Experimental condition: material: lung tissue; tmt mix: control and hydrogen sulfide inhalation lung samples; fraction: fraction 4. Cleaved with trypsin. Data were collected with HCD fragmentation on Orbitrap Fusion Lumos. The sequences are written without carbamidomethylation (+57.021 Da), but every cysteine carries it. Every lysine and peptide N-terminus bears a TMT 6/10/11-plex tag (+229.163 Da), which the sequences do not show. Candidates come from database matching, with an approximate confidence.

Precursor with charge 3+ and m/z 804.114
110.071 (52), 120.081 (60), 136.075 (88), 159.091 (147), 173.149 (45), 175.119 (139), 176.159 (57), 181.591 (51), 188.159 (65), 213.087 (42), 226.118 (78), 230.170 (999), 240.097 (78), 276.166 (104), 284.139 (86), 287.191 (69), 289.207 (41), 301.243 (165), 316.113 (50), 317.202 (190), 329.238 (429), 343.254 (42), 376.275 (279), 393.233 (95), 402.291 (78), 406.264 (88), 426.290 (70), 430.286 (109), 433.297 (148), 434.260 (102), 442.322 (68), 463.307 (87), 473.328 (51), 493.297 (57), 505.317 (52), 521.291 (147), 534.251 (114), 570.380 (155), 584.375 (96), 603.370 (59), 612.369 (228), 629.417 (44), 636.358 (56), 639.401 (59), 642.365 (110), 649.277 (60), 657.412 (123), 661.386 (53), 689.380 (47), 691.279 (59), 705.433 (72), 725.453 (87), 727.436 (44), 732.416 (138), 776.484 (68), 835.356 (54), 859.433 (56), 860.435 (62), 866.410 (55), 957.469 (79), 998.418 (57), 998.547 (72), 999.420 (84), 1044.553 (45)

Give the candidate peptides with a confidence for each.
SLPDAEDYIKDLESK
Probability: 0.99
Not ruled out: n/a

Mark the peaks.
imm. Y 136.075
tag ion 230.170
a1 289.207
b1 317.202
y1 376.275
a2 402.291
b2 430.286
y2 463.307
b4 642.365
y4 705.433
y8 2+ 727.436
b7 957.469
Likely co-fragmented peptide: VPWIQQEGQDYWDEETR (3+), giving y1 175.119, y2 276.166, b2 426.290, y4 534.251, b3 612.369, y5 649.277, b4 725.453, y6 835.356, y7 998.418